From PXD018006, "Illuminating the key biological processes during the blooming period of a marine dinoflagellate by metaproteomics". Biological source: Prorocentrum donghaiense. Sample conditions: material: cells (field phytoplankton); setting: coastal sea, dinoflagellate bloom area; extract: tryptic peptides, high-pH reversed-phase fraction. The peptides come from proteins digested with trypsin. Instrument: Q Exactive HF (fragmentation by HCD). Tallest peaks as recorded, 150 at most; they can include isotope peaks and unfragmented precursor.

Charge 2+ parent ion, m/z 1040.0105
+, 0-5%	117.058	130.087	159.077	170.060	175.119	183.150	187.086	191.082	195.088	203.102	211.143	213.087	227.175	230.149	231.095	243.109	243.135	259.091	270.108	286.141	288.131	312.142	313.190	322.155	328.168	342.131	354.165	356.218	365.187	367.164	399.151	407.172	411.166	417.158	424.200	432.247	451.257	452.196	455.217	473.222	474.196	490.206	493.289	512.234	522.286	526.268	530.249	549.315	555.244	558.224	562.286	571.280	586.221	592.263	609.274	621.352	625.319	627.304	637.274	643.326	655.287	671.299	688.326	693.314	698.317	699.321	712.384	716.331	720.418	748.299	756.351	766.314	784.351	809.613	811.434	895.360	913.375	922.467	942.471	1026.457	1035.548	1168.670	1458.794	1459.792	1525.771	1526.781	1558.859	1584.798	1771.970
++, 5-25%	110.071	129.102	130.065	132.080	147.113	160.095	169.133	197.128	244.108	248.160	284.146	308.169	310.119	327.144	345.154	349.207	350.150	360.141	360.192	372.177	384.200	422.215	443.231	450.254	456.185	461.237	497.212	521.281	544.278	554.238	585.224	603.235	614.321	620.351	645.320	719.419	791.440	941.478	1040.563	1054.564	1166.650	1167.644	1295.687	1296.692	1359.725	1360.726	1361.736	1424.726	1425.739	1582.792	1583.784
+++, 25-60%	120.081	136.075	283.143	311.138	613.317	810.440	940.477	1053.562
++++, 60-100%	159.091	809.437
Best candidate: FYWGTEEILMPVYTTTK
Certainty: very high
PTMs: none | Formula: C99H143N19O28S | Calculated mass: 2078.0071 Da | Explained intensity: 73% | Bond coverage: 15 of 16 | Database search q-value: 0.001
Peak identities:
y1	147.113
y2	248.160
y3	349.207
y4	450.254
y5	613.317
y6	712.384
y7	809.437
y8	940.477
y9	1053.562
y10	1166.650
y11	1295.687
y12	1424.726
y13	1525.771
y14	1582.792
b2	311.138
b3	497.212
b4	554.238
b5	655.287
b7	913.375
b8	1026.457
y1-H2O	129.102
y1-NH3	130.087
y2-H2O	230.149
y4-H2O	432.247
y8-H2O	922.467
y9-H2O	1035.548
b5-H2O	637.274
b6-H2O	766.314
b7-H2O	895.360
a2	283.143
int GT	159.077
int PV-CO	169.133
int PV	197.128
int TT	203.102
int TE-H2O	213.087
int IL	227.175
int TE	231.095
int EI	243.135
int WG	244.108
int EE	259.091
int YW-CO	322.155
int WGT-H2O	327.144
int MPV	328.168
int TEE-H2O	342.131
int WGT	345.154
int YW	350.150
int EEI-H2O	354.165
int EIL	356.218
int TEE	360.141
int PVY	360.192
int EEI	372.177
int YWG	407.172
int GTEE	417.158
int PVYT	461.237
int TEEI	473.222
int WGTE	474.196
int PVYTT	562.286
Imm-F	120.081
Imm-Y	136.075
Imm-W	159.091
Imm-W 13C	160.095
a2 13C	284.146
b2 13C	312.142
y4 13C	451.257
b4 13C	555.244
y5 13C	614.321
y7 13C	810.440
y8 13C	941.478
y9 13C	1054.564
y10 13C	1167.644
y11 13C	1296.692
y12 13C	1425.739
y13 13C	1526.781
y14 13C	1583.784
y14 13C2	1584.798